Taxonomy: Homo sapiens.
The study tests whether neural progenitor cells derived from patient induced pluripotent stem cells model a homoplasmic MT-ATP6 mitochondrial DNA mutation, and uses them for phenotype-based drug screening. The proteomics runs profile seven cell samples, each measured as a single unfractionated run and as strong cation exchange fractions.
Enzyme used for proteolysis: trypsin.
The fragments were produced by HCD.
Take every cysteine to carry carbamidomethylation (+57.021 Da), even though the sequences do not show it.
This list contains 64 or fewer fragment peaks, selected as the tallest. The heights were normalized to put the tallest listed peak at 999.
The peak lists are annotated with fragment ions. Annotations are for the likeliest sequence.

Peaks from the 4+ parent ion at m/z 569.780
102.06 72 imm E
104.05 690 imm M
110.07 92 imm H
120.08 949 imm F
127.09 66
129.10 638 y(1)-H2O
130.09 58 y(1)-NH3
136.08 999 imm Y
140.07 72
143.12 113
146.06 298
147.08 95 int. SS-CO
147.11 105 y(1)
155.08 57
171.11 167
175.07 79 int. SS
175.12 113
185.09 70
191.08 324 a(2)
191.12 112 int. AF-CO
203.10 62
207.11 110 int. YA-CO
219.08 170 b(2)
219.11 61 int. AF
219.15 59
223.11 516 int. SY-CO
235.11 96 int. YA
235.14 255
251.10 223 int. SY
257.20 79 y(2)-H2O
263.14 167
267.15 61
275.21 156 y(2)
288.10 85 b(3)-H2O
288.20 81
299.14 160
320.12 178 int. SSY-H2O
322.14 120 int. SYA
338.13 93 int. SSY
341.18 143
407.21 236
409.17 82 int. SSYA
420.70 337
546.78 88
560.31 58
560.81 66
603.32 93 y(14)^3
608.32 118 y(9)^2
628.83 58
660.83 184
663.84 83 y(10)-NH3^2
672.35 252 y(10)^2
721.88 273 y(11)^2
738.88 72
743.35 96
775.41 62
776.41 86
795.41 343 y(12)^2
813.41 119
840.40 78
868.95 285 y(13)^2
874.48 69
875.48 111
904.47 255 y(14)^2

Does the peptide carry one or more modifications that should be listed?
No, none to report.

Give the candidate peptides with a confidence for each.
- MSSYAFFVQTCREEHKKK - secure

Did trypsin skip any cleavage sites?
3 in total, after R12, K16 and K17.

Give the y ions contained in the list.
y1, y2, y9, y10, y11, y12, y13 and y14.

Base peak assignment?
You are looking at imm Y at m/z 136.08, which corresponds to the immonium ion of tyrosine.

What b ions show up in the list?
b2.